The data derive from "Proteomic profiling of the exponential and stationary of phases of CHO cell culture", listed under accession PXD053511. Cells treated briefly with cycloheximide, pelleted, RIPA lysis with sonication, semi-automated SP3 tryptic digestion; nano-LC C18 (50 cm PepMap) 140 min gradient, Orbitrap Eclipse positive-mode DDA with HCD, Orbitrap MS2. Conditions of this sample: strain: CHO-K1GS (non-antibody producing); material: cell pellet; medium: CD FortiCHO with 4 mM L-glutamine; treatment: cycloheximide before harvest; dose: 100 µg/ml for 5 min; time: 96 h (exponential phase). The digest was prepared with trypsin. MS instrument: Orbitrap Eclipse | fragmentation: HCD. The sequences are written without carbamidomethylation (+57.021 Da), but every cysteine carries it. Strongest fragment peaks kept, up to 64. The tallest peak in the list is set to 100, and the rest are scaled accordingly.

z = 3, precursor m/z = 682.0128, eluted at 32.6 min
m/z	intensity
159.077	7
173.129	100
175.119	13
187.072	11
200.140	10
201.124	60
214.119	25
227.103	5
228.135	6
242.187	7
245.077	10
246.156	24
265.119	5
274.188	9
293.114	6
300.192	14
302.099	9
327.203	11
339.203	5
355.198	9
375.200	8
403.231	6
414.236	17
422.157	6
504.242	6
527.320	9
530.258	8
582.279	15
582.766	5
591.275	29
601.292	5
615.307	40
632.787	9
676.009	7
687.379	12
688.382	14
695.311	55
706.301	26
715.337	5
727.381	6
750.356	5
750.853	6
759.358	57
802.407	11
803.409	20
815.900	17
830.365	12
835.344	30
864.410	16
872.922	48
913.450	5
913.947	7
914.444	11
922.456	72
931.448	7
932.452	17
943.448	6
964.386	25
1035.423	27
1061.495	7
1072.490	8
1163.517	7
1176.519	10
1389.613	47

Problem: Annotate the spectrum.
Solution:
- y1 +R, 175.119
- y2 +A, 246.156
- y3 +E, 375.200
- y4 +E, 504.242
- y5 +S, 591.275
- y6 +D, 706.301
- y7 +E, 835.344
- y8 +E, 964.386
- y9 +A, 1035.423
- y10 +K, 1163.517
- y12 +PE, 1389.613
- y12++, 695.311
- y13++ +K, 759.358
- y14++ +I, 815.900
- y15++ +N, 872.922
- y16++ +V, 922.456
- y16+++, 615.307
- b2 +SI, 201.124
- b3 +V, 300.192
- b4 +N, 414.236
- b5 +I, 527.320
- b13++, 727.381
- y13-H2O++, 750.356
- y15-NH3++, 864.410
- y16-H2O++, 913.450
- y16-NH3++, 913.947
- a2, 173.129
- precursor-H2O+++, 676.009
- int KA, 200.140
- int VN, 214.119
- int PE, 227.103
- int NI, 228.135
- int IK, 242.187
- int ED, 245.077
- int IVN, 327.203
- int KPE, 355.198
- y13-H2O++ M+1, 750.853
- y16-NH3++ M+1, 914.444

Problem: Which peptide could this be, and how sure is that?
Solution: SIVNIKPEKAEEDSEEAR (near certain)